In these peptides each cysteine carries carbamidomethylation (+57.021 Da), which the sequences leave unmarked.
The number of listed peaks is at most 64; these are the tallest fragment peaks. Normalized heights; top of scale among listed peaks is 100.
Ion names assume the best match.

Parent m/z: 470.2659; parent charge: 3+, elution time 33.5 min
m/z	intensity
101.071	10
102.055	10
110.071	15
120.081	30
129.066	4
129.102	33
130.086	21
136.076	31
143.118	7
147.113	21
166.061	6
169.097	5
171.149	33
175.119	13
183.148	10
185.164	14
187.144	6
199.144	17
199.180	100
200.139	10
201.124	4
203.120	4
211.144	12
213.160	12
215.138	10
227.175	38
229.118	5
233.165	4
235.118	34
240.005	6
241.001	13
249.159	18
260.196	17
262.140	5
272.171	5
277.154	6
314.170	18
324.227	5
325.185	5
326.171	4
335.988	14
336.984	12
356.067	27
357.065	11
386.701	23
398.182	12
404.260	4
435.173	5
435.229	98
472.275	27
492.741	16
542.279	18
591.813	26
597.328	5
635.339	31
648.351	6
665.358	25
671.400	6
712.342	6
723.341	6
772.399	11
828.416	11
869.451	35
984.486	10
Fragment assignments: 147.113: y1 +K, 262.140: y2 +D, 472.275: y4 +PL, 635.339: y5 +Y, 772.399: y6 +H, 386.701: y6 2+, 869.451: y7 +P, 435.229: y7 2+, 984.486: y8 +D, 492.741: y8 2+, 542.279: y9 2+ +V, 591.813: y10 2+ +V, 648.351: y11 2+ +I, 227.175: b2 +LI, 129.102: y1-H2O, 130.086: y1-NH3, 199.180: a2, 171.149: internal VV-CO, 183.148: internal PL-CO, 185.164: internal IV-CO, 199.144: internal VV, 201.124: internal LD-CO, 211.144: internal PL, 213.160: internal IV, 229.118: internal LD, 235.118: internal PH, 314.170: internal VVD, 326.171: internal PLD, 398.182: internal PHY, 723.341: internal PHYPLD, 110.071: immonium H, 136.076: immonium Y
Peptide matches:
1) LIVVDPHYPLDK [99%]
PTMs: none
Formula: C67H105N15O18
Mass error: -0.2 ppm
Intensity explained: 70%
Neutral mass: 1407.776 Da
Residues the ladder does not order: P9-L10

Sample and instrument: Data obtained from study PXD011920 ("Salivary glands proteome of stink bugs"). Experimental condition: material: salivary glands (mature females); extract: soluble protein, trypsin digest. The peptides result from digestion with trypsin. MS instrument: Q Exactive Plus.